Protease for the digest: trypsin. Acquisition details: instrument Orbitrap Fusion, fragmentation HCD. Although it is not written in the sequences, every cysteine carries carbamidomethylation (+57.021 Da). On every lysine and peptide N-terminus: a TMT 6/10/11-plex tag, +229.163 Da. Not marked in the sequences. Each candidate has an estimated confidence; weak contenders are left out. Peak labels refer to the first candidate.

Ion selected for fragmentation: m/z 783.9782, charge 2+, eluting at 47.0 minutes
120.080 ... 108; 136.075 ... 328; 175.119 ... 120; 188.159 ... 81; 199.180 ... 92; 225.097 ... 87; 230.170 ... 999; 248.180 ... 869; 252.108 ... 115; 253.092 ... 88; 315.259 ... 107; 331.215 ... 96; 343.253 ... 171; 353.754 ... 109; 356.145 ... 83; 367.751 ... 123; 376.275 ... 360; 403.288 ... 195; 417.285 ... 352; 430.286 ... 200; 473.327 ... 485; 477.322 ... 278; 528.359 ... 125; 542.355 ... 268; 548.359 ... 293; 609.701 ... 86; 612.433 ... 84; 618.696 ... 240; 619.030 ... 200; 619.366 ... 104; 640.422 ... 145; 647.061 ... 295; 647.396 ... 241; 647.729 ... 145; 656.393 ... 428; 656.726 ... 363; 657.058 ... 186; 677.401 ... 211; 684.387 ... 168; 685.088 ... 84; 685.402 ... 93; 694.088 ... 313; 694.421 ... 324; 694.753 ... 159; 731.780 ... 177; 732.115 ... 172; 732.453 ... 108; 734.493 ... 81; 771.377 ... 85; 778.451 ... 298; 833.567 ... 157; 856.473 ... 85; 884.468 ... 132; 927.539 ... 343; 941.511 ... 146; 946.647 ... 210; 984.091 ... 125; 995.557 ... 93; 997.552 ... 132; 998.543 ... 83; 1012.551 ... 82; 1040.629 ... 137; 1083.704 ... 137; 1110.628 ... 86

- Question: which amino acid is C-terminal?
  Lysine, i.e. K.

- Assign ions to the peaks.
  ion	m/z
whole tag	230.170
a1	315.259
b1	343.253
y1	376.275
b2	430.286
y2	473.327
b4	640.422
y6	927.539
b7	995.557

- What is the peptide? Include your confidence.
  LSPIPEEVPK [99%]

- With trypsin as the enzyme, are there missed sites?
  Zero missed sites.

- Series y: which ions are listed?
  y1, y2 and y6.

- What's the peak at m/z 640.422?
  m/z 640.422, ion b4, the first 4 residues (LSPI), charge 1+.